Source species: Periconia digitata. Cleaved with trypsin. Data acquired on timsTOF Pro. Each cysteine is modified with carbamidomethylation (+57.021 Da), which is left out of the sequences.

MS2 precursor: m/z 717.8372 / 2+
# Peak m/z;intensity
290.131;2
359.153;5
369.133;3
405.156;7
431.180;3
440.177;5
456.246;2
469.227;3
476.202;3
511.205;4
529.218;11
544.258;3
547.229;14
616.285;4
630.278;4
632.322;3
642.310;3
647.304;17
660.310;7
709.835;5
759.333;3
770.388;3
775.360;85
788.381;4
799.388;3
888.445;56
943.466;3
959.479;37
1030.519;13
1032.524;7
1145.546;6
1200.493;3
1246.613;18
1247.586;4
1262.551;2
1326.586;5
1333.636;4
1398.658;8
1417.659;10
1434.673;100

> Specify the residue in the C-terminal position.
Arginine, symbol R.

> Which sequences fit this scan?
TSTDAALGAGMFHR (99%)

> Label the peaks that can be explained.
1434.673 = precursor | 775.360 = y7 | 888.445 = y8 | 959.479 = y9 | 1246.613 = y12 | 647.304 = y5 | 547.229 = b6 | 1030.519 = y10 | 529.218 = b6-H2O | 405.156 = b4 | 660.310 = b7 | 1145.546 = y11 | 359.153 = internal TDAA | 630.278 = y5-NH3 | 1333.636 = y13 | 788.381 = b9 | 632.322 = a7 | 642.310 = b7-H2O | 476.202 = b5 | 290.131 = b3

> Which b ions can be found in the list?
b3, b4, b5, b6, b7 and b9.